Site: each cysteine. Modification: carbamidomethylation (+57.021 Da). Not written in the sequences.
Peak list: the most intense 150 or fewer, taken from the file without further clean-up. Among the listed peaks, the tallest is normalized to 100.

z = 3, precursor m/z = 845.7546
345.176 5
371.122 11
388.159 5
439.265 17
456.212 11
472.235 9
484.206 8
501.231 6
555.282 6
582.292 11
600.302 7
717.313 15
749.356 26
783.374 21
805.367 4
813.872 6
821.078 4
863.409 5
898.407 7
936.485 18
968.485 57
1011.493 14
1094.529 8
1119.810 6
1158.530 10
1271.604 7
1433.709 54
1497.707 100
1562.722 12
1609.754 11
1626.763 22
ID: QDSGLVPIVEPEIM[+15.9949]LDGEHGIDR
Confidence: probable, 90%
Theoretical neutral mass: 2534.2323 Da
Error: +3.8 ppm
Matched intensity: 82%
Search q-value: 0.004
Residues whose order the peaks leave open: Q1-L5, P7-I8, P11-E12, G17-R23
Annotation:
* 783.374 = y7
* 898.407 = y8
* 1011.493 = y9
* 1158.530 = y10
* 1271.604 = y11
* 1497.707 = y13
* 749.356 = y13 2+
* 1626.763 = y14
* 813.872 = y14 2+
* 863.409 = y15 2+
* 968.485 = y17 2+
* 501.231 = b5
* 600.302 = b6
* 1094.529 = y10-CH4SO
* 1433.709 = y13-CH4SO
* 1609.754 = y14-NH3
* 805.367 = y14-NH3 2+
* 936.485 = y17-CH4SO 2+
* 371.122 = b4-NH3
* 484.206 = b5-NH3
* 582.292 = b6-H2O

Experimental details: Species: Arabidopsis thaliana. Recorded for this sample: strain: Col-0; time: 2.5 weeks growth; medium: soil, 16 hour photoperiod. The digest was prepared with trypsin. MS instrument: Q Exactive.